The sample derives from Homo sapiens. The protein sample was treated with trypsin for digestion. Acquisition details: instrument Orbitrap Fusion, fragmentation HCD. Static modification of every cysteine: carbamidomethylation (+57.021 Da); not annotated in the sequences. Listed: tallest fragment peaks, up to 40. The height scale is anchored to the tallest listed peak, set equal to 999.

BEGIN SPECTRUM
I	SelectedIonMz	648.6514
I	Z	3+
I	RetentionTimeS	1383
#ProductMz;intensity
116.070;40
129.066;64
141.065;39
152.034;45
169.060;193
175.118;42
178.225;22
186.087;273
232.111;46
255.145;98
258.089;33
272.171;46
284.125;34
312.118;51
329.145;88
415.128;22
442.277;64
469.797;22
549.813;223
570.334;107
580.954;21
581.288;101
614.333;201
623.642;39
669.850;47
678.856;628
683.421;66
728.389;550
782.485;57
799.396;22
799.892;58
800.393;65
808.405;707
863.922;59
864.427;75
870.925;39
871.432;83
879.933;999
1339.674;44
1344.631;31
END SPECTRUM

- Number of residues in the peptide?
  Residues: 16.

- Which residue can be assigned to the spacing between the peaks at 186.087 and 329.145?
  The peaks are 143.058 apart, matching glutamate (E) with methylation with residue mass 143.058.

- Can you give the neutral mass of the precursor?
  Computed: 1942.932 Da. Method: (m/z − 1.00728) × 3.

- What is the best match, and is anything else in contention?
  {"GQE(me)CVEECRVLQGLPR": "90%"}

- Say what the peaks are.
  169.060 (b2-NH3), 175.118 (y1), 186.087 (b2), 255.145 (y2-NH3), 272.171 (y2), 312.118 (b3-NH3), 329.145 (b3), 442.277 (y4), 469.797 (y8++), 549.813 (y9++), 570.334 (y5), 614.333 (y10++), 669.850 (y11-H2O++), 678.856 (y11++), 683.421 (y6), 728.389 (y12++), 782.485 (y7), 799.396 (y13-H2O++), 799.892 (y13-NH3++), 800.393 (y13-NH3++ isotope), 808.405 (y13++), 870.925 (y14-H2O++), 879.933 (y14++), 1339.674 (y11-NH3)

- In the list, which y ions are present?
  y1, y2, y4, y5, y6, y7, y8, y9, y10, y11, y12, y13 and y14.